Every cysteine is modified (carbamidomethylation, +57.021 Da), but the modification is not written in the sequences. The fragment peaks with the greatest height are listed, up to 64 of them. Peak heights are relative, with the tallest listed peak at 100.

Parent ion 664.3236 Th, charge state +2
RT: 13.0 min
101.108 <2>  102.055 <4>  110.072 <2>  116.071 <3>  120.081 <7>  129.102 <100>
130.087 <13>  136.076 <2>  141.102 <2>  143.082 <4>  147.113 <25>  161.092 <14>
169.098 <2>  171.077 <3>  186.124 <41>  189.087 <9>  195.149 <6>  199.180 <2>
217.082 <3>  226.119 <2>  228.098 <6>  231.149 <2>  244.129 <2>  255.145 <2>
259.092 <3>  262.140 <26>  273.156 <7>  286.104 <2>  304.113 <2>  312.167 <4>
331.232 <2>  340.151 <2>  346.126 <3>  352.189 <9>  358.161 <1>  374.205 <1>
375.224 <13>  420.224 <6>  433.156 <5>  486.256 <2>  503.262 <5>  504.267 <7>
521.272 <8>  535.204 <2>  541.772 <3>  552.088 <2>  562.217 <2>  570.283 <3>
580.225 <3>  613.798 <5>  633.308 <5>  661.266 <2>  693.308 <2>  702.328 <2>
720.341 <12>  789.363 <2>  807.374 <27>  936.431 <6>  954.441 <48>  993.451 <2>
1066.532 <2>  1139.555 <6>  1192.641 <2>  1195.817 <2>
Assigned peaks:
y1: 147.113
y2: 262.140
y3: 375.224
y4: 504.267
y5: 633.308
y6: 720.341
y7: 807.374
y8: 954.441
y9 2+: 541.772
y10: 1139.555
y10 2+: 570.283
y11 2+: 613.798
b2: 189.087
b4: 374.205
b5: 521.272
y1-H2O: 129.102
y1-NH3: 130.087
y2-H2O: 244.129
y4-H2O: 486.256
y6-H2O: 702.328
y7-H2O: 789.363
y8-H2O: 936.431
b2-H2O: 171.077
b3-H2O: 228.098
b5-H2O: 503.262
a2: 161.092
internal GK: 186.124
internal SE: 217.082
internal SGK-H2O: 255.145
internal EE: 259.092
internal SGK: 273.156
internal SSE-H2O: 286.104
internal SSE: 304.113
internal ELD-H2O: 340.151
internal SEE: 346.126
internal ELD: 358.161
internal SGKF: 420.224
internal SSEE: 433.156
immonium K: 101.108
immonium E: 102.055
immonium F: 120.081
Putative IDs:
1. TSGKFSSEELDK, probability 99%
Elemental formula: C56H90N14O23 | Monoisotopic mass: 1326.6303 Da | Precursor error: +1.7 ppm | Share of listed intensity explained: 88% | Measured neutral mass: 1326.633 Da | Order taken from the database: none

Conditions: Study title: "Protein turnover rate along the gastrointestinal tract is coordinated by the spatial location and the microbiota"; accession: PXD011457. The sample under study is from Mus musculus. Experimental condition: fraction: SAX fraction pH 3. Enzyme: trypsin. Method used for fragmentation: HCD.